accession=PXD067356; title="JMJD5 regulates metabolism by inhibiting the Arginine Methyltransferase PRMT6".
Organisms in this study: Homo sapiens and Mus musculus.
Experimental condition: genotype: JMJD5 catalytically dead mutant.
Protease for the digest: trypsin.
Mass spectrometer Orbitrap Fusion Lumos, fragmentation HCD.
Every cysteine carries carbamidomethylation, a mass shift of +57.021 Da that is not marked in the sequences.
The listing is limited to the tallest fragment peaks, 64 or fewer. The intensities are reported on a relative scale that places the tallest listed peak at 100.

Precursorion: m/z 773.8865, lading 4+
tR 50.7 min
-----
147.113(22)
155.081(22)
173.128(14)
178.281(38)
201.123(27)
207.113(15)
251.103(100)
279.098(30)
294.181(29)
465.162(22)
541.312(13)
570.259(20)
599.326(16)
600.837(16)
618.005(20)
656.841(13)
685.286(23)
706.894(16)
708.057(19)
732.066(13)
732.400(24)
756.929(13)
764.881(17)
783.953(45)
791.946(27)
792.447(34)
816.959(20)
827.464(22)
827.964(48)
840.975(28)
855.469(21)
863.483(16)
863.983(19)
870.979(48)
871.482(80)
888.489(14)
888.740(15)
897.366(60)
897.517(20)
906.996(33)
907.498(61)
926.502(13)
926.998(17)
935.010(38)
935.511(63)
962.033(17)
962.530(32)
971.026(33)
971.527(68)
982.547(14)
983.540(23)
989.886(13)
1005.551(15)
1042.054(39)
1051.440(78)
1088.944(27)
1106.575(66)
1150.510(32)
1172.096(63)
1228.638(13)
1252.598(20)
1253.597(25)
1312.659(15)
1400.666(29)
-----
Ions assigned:
ion	m/z
y1 +K	147.11
y10^2+	600.84
y13^2+ +PRI	783.95
y14^2+ +N	840.98
y15^2+ +L	897.52
y16^2+ +E	962.03
y17^2+ +C	1042.05
y18^2+ +E	1106.58
y19^2+ +M	1172.10
y20^2+ +L	1228.64
b2 +DY	279.10
b4 +EG	465.16
a2	251.10
y16^2+ isotope	962.53
Top hit: DYEGATLMECELNPRIPYTELSHIIK (highly likely, 90%)
PTMs: only the fixed ones
Elemental formula: C136H214N34O44S2
Error: +5.6 ppm
Matched intensity: 27%
Bond coverage: 12 of 25
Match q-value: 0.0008
Measured neutral mass: 3091.517 Da
Order not shown by the fragments: D1-Y2, E3-G4, A5-T6, P14-I16, P17-I25